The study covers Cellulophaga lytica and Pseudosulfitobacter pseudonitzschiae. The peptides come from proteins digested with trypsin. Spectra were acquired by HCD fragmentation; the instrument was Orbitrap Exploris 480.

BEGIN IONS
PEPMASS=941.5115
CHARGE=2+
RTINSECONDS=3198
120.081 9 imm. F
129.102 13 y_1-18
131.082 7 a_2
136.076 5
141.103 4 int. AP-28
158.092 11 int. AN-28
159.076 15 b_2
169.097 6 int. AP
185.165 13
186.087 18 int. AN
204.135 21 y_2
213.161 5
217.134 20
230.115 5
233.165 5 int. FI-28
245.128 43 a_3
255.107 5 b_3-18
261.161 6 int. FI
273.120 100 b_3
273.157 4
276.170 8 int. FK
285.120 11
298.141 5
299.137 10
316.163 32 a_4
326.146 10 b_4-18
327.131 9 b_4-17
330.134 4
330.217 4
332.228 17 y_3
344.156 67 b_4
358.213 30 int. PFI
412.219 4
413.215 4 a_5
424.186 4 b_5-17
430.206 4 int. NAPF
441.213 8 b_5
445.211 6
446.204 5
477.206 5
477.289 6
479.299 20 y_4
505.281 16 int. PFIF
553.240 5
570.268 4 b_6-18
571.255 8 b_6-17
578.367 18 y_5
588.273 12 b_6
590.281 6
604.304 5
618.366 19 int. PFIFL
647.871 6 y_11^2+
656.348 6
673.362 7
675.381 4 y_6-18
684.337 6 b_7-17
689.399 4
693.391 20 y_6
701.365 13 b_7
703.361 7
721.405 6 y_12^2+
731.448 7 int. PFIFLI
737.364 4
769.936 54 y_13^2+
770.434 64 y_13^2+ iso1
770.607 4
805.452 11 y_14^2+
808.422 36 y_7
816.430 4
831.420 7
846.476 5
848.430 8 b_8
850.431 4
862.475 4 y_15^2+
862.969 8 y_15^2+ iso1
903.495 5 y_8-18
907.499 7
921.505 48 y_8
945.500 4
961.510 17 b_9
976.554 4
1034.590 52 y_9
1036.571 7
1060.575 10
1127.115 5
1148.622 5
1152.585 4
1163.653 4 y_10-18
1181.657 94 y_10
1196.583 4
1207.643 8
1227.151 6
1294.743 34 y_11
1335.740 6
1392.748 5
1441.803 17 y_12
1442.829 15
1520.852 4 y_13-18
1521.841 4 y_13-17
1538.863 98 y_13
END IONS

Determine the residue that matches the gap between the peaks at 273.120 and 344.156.
Observed difference: 71.036. Matching residue: alanine (A). Residue mass: 71.037.

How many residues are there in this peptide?
Residue count: 17.

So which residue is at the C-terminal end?
Lysine, K.

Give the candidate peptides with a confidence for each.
{"SANAPFIFLIDDVFKGK": "99%"}

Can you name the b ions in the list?
b2, b3, b4, b5, b6, b7, b8 and b9.

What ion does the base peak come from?
m/z 273.120 corresponds to b_3, i.e. the first 3 residues (SAN), charge 1+.

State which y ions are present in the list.
y2, y3, y4, y5, y6, y7, y8, y9, y10, y11, y12, y13, y14 and y15.

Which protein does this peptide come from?
Iron-containing alcohol dehydrogenase (Celly_2580, F0RIQ3, Cellulophaga lytica), residues 33 to 49.